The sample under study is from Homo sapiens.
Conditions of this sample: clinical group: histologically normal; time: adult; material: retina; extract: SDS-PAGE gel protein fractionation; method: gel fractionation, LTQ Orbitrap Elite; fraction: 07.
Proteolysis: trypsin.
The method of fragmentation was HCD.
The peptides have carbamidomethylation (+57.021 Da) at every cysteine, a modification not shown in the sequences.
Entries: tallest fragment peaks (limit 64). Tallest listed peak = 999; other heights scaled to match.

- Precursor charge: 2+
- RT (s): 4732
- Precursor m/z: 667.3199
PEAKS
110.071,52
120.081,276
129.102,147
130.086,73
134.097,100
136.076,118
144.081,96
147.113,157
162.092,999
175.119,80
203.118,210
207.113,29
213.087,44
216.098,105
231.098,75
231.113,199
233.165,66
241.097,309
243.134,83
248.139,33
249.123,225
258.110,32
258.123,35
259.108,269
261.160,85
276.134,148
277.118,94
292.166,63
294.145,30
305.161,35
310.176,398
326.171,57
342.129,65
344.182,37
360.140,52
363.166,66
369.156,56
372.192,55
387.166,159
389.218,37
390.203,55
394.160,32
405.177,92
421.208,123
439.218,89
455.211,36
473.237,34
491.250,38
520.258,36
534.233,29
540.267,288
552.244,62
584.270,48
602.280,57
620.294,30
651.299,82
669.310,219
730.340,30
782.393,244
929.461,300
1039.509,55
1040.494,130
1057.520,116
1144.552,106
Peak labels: y1+ +K 147.113; y2+ +Y 310.176; y3+ +E 439.218; y4+ +T 540.267; y5+ +E 669.310; y6+ +L 782.393; y7+ +F 929.461; y8+ +Q 1057.520; y9+ +S 1144.552; b2+ +(ac)-FS 277.118; b3+ +Q 405.177; b4+ +F 552.244; y1-H2O+ 129.102; y1-NH3+ 130.086; y2-H2O+ 292.166; y3-H2O+ 421.208; y5-H2O+ 651.299; y8-H2O+ 1039.509; y8-NH3+ 1040.494; y8-H2O++ 520.258; b2-H2O+ 259.108; b3-H2O+ 387.166; b4-H2O+ 534.233; a1+ 162.092; a2+ 249.123; internal ET-H2O 213.087; internal SQ 216.098; internal ET 231.098; internal FL-CO 233.165; internal LE 243.134; internal QF-CO 248.139; internal FL 261.160; internal QF 276.134; internal LET-H2O 326.171; internal ETE-H2O 342.129; internal LET 344.182; internal ETE 360.140; internal SQF 363.166; internal FLE-H2O 372.192; internal QFL 389.218; internal FLE 390.203; internal TEY 394.160; internal FLET 491.250; F immonium 120.081; Y immonium 136.076
Suggested sequence: (ac)-FSQFLETEYK
Chance of being right: 99%
Next best: none
Modified residues: acetylation on the N-terminus | Molecular formula: C63H88N12O20 | Monoisotopic mass: 1332.6238 Da | Protein's organism: Homo sapiens | Measured neutral mass: 1332.625 Da